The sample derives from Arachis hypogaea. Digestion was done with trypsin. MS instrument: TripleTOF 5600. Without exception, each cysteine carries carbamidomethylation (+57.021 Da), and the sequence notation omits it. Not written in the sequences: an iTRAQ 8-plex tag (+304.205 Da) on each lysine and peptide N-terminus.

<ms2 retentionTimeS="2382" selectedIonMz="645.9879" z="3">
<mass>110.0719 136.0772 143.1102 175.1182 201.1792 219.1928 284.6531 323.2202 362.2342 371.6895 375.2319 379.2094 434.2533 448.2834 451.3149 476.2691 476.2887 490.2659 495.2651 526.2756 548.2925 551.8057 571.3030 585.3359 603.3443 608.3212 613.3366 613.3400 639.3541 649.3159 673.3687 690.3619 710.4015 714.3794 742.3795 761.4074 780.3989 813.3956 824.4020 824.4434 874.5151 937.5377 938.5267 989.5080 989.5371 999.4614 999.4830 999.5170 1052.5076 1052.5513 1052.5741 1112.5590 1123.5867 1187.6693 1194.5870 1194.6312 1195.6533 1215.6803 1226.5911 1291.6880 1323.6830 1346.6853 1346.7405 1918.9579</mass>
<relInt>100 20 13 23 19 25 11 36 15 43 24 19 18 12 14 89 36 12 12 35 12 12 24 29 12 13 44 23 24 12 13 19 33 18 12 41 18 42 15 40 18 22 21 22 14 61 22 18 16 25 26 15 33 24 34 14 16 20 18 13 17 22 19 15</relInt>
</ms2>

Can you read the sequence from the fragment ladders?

A precursor at m/z 645.9879 with charge 3+ means a neutral mass of 1934.942 Da.

The y-ion series, read from the C-terminus, with a start of 19.018 (water plus a proton):
y1 175.1182: +156.1004 = R
y3 379.2094: +204.0912 = possibly F + G (order not shown)
y4 526.2756: +147.0662 = F
y5 639.3541: +113.0785 = L/I
y6 710.4015: +71.0474 = A
y7 824.4434: +114.0419 = N
y8 937.5377: +113.0943 = L/I
y9 1052.5513: +115.0136 = D
y10 1123.5867: +71.0354 = A
y11 1194.6312: +71.0445 = A
y12 1323.6830: +129.0518 = E
Delta (MH+ - last y): 612.27 = a gap (residues unknown)

b series, read from the N-terminus, beginning at a proton (1.007):
b1 362.2342: +361.2269 = G with the terminal +304.21
b2 476.2691: +114.0349 = N
b3 613.3366: +137.0675 = H
b4 742.3795: +129.0429 = E
b ion 999.4830: +257.1035 = possibly A + W, or E + Q (order not shown)
b ion 1112.5590: +113.0760 = L/I
b ion 1226.5911: +114.0321 = N

The steps fix GNHEAADLNALF<204.0912>R, where a mass stands for residues that they leave open. I and L are not distinguished.

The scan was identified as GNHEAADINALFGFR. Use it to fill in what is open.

204.0912 Da is GF, whose residues add up to 204.090.
The peptide's calculated mass is 1934.991 Da.

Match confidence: 0.99
Annotation: y1 175.1182, y3 379.2094, y4 526.2756, y5 639.3541, y6 710.4015, y7 824.4434, y8 937.5377, y9 1052.5513, y10 1123.5867, y11 1194.6312, y12 1323.6830, b1 362.2342, b2 476.2691, b3 613.3366, b4 742.3795, b4(2+) 371.6895, b7 999.4830, b8 1112.5590, b9 1226.5911, b10(2+) 649.3159, a2 448.2834, a3 585.3359, a4 714.3794, imm H 110.0719